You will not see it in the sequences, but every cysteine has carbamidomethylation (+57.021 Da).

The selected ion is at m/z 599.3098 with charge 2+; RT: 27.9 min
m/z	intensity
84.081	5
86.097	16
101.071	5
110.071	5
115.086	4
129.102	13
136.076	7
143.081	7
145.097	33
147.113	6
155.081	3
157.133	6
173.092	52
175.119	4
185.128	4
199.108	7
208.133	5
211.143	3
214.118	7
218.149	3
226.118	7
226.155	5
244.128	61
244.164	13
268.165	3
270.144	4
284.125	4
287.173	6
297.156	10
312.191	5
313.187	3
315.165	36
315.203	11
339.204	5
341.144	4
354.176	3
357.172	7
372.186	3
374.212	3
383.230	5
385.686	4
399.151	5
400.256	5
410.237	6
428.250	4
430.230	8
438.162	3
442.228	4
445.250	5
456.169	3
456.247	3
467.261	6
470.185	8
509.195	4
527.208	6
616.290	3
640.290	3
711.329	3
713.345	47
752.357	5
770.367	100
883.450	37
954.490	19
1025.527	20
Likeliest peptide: TAAALGPGEDAPK
Chance of being right: 99%
Chemical formula: C51H84N14O19; Measured neutral mass: 1196.605 Da; Order taken from the database: T1-A2, G8-E9
Matched peaks: immonium K-NH3 84.081, immonium L/I 86.097, int AA-CO 115.086, y1-H2O+ 129.102, int AA 143.081, a2+ 145.097, y1+ 147.113, b2-H2O+ 155.081, int AL-CO 157.133, b2+ 173.092, int AL 185.128, int AAA 214.118, b3-H2O+ 226.118, y2-H2O+ 226.155, b3+ 244.128, y2+ 244.164, int LGP 268.165, int PGE 284.125, a4+ 287.173, b4-H2O+ 297.156, int AALG 313.187, b4+ 315.165, y3+ 315.203, int ALGP 339.204, int GPGE 341.144, y7++ 357.172, y8++ 385.686, int PGED 399.151, a5+ 400.256, b5-H2O+ 410.237, b5+ 428.250, y4+ 430.230, y9++ 442.228, b6-H2O+ 467.261, int PGEDA 470.185, y6+ 616.290, y7+ 713.345, y8-H2O+ 752.357, y8+ 770.367, y9+ 883.450, y10+ 954.490, y11+ 1025.527

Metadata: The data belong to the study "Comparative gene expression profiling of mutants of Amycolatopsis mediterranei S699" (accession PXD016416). Taxon: Amycolatopsis mediterranei S699. Sample details: material: cells. Cleavage enzyme: trypsin. What were the spectra measured on? Q Exactive.